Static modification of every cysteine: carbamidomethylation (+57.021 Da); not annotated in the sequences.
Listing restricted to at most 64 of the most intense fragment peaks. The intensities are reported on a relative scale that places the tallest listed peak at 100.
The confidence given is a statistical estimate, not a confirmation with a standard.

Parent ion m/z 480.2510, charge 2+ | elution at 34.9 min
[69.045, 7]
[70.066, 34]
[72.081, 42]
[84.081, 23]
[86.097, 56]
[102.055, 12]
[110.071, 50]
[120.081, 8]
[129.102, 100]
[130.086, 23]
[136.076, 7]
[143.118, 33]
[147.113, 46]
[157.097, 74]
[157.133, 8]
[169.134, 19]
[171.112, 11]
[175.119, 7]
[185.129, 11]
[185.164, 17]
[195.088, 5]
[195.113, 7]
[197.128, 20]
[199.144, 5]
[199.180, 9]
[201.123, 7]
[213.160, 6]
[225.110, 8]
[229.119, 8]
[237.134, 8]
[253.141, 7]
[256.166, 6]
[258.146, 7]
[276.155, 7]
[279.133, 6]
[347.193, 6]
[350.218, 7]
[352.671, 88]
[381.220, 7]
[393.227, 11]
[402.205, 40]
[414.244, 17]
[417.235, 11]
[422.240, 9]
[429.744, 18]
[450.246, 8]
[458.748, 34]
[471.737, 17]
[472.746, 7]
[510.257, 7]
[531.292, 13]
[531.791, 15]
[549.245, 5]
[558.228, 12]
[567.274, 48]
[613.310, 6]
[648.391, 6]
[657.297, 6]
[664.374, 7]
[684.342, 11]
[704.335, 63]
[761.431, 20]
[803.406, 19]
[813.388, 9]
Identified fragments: y1 +K (147.113), y2 +E (276.155), y3 +A (347.193), y4 +Y (510.257), y5 +G (567.274), y6 +H (704.335), y6 2+ (352.671), y7 +V (803.406), y7 2+ (402.205), b1 +[Carbamyl]-I (157.097), b2 +V (256.166), b3 +H (393.227), b4 +G (450.246), b5 +Y (613.310), b6 +A (684.342), b7 +E (813.388), y1-NH3 (130.086), y2-H2O (258.146), a1 (129.102), precursor-NH3 2+ (471.737), int HG (195.088), int VH (237.134), immonium V (72.081), immonium K-NH3 (84.081), immonium L/I (86.097), immonium E (102.055), immonium H (110.071), immonium Y (136.076)
Top candidate: [Carbamyl]-IVHGYAEK
P(correct): 0.99
Formula: C43H66N12O13
Precursor error: +0.2 ppm
Residues the ladder does not order: none

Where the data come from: Taxonomy: Homo sapiens. Sample details: strain: U2OS; treatment: untreated; time: 0 h; extract: His10-SUMO-2 conjugate purification (denaturing). The digestion used trypsin. Which fragmentation method? HCD.